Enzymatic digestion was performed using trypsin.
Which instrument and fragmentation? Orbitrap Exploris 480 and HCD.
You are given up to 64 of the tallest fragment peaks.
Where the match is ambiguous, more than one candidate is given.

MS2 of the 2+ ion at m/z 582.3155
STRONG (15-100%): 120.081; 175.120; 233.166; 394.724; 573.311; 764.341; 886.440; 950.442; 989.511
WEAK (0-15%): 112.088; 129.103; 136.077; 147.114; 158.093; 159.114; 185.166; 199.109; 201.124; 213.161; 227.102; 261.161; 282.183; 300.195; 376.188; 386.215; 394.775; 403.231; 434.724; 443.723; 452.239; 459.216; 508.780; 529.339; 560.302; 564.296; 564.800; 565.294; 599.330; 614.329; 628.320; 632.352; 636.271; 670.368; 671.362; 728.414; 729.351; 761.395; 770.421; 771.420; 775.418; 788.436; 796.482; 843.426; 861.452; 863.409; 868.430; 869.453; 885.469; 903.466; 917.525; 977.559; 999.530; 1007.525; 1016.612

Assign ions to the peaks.
112.088 R-NH3 immonium | 120.081 F immonium | 158.093 y1-NH3 | 175.120 y1 | 233.166 a2 | 261.161 b2 | 376.188 b3 | 386.215 TAGR internal | 394.724 y7++ | 403.231 y3 | 443.723 y8-NH3++ | 452.239 y8++ | 508.780 y9++ | 573.311 prec-H2O++ | 599.330 y5-NH3 | 670.368 y6-NH3 | 761.395 b7 | 771.420 y7-NH3 | 788.436 y7 | 886.440 y8-NH3 | 903.466 y8 | 989.511 b9 | 999.530 y9-NH3

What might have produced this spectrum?
#1 FLDTAGRIDR, 0.99